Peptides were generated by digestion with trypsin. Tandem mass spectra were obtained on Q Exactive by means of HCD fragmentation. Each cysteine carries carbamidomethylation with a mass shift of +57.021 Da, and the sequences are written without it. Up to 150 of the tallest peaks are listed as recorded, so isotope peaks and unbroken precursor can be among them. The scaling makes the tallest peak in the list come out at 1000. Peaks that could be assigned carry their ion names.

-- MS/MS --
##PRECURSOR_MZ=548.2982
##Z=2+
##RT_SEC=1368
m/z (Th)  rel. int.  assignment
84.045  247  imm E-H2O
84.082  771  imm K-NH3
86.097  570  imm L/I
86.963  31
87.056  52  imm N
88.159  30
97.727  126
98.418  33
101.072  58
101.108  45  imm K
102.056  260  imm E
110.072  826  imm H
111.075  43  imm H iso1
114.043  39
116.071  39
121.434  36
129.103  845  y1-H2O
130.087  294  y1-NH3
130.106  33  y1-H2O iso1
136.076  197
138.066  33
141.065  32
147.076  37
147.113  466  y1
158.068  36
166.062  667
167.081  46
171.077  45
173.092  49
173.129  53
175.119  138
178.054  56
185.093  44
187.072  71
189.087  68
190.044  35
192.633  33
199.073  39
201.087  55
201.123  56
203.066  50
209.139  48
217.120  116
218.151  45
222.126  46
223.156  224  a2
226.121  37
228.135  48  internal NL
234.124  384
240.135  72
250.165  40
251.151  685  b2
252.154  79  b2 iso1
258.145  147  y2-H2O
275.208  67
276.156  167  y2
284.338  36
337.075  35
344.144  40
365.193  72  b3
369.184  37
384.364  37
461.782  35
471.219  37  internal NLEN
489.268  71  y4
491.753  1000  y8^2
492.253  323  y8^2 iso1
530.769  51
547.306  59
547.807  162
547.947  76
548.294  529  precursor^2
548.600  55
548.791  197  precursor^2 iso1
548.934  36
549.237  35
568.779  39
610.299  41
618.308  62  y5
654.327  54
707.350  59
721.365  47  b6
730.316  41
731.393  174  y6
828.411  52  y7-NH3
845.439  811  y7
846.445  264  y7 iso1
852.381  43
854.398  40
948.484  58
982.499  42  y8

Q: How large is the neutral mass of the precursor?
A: 1094.582 Da, found by subtracting 1.00728 from the m/z and multiplying the difference by 2.

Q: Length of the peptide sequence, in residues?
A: It contains 9 residues.

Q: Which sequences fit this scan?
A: {"IHNLENVEK": "99%"}